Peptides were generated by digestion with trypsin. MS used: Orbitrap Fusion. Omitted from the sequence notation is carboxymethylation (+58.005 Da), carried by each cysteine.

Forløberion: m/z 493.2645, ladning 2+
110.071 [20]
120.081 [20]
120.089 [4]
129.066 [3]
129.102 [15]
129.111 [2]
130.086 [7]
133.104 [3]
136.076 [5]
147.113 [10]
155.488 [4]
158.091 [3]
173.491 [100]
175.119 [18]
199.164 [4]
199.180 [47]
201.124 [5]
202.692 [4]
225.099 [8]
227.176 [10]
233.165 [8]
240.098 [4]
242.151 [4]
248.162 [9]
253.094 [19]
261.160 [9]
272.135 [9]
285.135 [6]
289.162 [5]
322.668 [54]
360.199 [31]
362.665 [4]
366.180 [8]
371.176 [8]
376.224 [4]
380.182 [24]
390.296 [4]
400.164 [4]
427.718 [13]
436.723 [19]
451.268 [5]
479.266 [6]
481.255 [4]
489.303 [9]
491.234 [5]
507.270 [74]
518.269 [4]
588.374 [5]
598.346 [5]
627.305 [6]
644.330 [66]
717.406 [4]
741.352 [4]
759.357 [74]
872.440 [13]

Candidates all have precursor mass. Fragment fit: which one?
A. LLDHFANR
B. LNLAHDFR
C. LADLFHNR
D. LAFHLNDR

Option: A; peptide: LLDHFANR. How many b and y ions does each candidate match? 12 for A, 3 for B, 4 for C and 3 for D.

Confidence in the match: 0.99
What each peak is:
110.071,Imm-H
120.081,Imm-F
158.091,y(1)-NH3
175.119,y(1)
199.180,a(2)
225.099,internal-DH-CO
227.176,b(2)
253.094,internal-DH
272.135,y(2)-NH3
285.135,internal-HF
289.162,y(2)
322.668,y(5) 2+
360.199,y(3)
366.180,internal-LDH
371.176,y(6)-H2O 2+
380.182,y(6) 2+
400.164,internal-DHF
427.718,y(7)-H2O 2+
436.723,y(7) 2+
451.268,a(4)
479.266,b(4)
507.270,y(4)
627.305,y(5)-NH3
644.330,y(5)
741.352,y(6)-H2O
759.357,y(6)
872.440,y(7)